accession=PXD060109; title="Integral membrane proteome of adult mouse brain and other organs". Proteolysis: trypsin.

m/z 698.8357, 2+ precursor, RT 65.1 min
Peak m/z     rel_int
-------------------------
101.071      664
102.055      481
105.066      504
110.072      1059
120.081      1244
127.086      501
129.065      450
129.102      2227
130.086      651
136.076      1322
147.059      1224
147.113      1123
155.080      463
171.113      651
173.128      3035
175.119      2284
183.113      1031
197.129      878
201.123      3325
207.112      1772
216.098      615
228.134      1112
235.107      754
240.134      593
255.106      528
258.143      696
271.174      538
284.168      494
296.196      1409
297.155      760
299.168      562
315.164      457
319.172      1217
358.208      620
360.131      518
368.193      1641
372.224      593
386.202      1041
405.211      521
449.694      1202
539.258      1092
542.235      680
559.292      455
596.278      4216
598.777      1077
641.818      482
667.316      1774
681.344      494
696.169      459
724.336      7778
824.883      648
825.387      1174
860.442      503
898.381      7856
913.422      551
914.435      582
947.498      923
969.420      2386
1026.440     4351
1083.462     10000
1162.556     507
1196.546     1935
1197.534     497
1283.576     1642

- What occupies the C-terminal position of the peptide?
  Arginine, R.

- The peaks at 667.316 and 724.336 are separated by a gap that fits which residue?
  The step is 57.020; glycine (G) has residue mass 57.021 and matches it.

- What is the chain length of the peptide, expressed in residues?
  It has 15 residues.

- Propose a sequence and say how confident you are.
  1. ISLGGAC[+71.0371]GAGGYGSR, 0.90

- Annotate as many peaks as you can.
  175.119 (y1), 319.172 (y3), 539.258 (y5), 596.278 (y6), 667.316 (y7), 724.336 (y8), 898.381 (y9), 449.694 (y9^2), 969.420 (y10), 1026.440 (y11), 1083.462 (y12), 542.235 (y12^2), 1196.546 (y13), 598.777 (y13^2), 1283.576 (y14), 201.123 (b2), 183.113 (b2-H2O), 296.196 (b3-H2O), 173.128 (a2), 101.071 (internal-GA-CO), 129.065 (internal-GA), 171.113 (internal-LG), 228.134 (internal-LGG), 240.134 (internal-SLG-H2O), 258.143 (internal-SLG), 299.168 (internal-LGGA), 315.164 (internal-SLGG), 360.131 (internal-GGAC[+71.0371]), 136.076 (immonium Y)